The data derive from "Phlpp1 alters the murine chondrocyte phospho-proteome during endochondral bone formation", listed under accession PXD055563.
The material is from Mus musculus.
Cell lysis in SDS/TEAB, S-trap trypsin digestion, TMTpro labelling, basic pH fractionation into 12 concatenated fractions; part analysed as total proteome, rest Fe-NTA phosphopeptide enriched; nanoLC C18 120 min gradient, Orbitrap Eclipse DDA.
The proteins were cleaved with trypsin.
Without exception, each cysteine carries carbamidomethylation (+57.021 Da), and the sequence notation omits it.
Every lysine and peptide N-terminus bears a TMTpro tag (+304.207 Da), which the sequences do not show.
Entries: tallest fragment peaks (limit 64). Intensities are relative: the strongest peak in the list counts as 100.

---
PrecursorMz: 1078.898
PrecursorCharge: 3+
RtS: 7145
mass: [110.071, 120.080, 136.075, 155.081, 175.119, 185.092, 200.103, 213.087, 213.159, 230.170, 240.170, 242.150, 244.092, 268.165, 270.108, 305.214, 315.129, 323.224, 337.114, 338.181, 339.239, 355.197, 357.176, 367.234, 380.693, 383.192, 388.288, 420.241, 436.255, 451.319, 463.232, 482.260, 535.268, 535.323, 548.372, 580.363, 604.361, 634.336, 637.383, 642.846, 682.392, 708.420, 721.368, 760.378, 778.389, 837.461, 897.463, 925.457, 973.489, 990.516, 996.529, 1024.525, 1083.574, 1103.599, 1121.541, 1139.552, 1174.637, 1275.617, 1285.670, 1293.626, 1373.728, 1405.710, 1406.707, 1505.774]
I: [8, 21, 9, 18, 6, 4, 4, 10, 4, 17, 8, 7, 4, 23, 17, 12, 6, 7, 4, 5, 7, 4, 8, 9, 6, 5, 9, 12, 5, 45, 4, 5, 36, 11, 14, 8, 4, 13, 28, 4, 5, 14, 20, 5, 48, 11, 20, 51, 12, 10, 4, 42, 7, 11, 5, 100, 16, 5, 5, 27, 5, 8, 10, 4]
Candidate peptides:
#1 DDVSGFVDPGLVLQDAQALH[Oxidation]EAGEK - 0.90
Modified residues: oxidation on H20
Chemical formula: C129[13C]14H226N32[15N]4O48
Theoretical neutral mass: 3233.6701 Da
Intensity explained: 84%
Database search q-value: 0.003
Precursor neutral mass: 3233.672 Da
Order not fixed by the main ion series: P9-G10, L13-D15, A16-Q17
Matched peaks: 1139.552 [b8], 925.457 [b6], 778.389 [b5], 451.319 [y1], 1024.525 [b7], 535.268 [b2], 637.383 [y3], 1293.626 [b10], 268.165 [int PGL], 120.080 [Imm-F], 721.368 [b4], 897.463 [a6], 155.081 [int PG], 270.108 [int DPG], 1174.637 [y8], 708.420 [y4], 634.336 [b3], 420.241 [b1], 305.214 [tag ion], 973.489 [y6-NH3], 837.461 [y5], 1103.599 [y7], 990.516 [y6], 213.087 [int DP], 1406.707 [b11], 367.234 [int PGLV], 357.176 [int LQD], 110.071 [Imm-H], 580.363 [y2], 242.150 [int LQ], 315.129 [int QDA], 1373.728 [y10], 1275.617 [b10-H2O], 1121.541 [b8-H2O], 338.181 [int ALH[Oxidation]], 383.192 [int DPGL], 1285.670 [y9-NH3], 760.378 [b5-H2O], 200.103 [int AQ], 642.846 [y9-H2O 2+], 996.529 [a7], 244.092 [int QD], 213.159 [int LV], 185.092 [int DP-CO], 1505.774 [b12]